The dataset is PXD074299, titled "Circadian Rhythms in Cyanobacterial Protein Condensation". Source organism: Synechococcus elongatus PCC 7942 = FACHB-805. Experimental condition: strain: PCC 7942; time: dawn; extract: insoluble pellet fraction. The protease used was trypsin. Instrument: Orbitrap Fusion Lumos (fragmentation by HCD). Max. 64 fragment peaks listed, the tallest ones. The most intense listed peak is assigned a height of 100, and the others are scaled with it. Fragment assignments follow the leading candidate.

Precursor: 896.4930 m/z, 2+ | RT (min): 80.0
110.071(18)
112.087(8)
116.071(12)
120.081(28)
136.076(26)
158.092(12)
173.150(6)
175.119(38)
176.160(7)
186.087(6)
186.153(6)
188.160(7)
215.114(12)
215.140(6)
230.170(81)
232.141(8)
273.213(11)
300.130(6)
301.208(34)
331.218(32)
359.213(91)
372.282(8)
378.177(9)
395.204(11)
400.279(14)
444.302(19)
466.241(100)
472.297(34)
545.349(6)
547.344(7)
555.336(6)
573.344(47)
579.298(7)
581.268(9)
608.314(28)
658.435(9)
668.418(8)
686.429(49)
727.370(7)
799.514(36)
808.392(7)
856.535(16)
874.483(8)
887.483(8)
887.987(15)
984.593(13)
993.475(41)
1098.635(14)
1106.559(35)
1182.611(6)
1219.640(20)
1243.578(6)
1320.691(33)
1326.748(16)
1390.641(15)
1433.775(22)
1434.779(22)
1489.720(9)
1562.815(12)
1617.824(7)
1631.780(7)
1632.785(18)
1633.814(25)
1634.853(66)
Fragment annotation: immonium R-NH3 (112.087), immonium Y (136.076), y1-NH3 (158.092), y1 (175.119), internal-GQ (186.087), y2-NH3 (215.114), internal-IT (215.140), whole tag (230.170), y2 (232.141), internal-GQN (300.130), a1 (331.218), b1 (359.213), y3-NH3 (378.177), y3 (395.204), a2 (444.302), y4 (466.241), b2 (472.297), a3 (545.349), b3-H2O (555.336), b3 (573.344), y5 (581.268), a4 (658.435), b4-H2O (668.418), b4 (686.429), b5 (799.514), y7 (808.392), b6 (856.535), precursor-H2O^2 (887.483), precursor-NH3^2 (887.987), b7 (984.593), y9 (993.475), b8 (1098.635), y10 (1106.559), y11 (1219.640), y12 (1320.691), b10 (1326.748), y13 (1433.775), y13 iso1 (1434.779)
Possible peptides: {"[+229.1629]-EITLLGQNIDAYGR": "99%"}
Modified residues: a TMT 6/10/11-plex tag on the N-terminus
Elemental formula: C76[13C]4H131N20[15N]O25
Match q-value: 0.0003
Source protein: tRNA-2-methylthio-N(6)-dimethylallyladenosine synthase (miaB, Q31KL5)
Residues: 194-207
Neutral mass: 1790.971 Da
Stretches of unproven order: none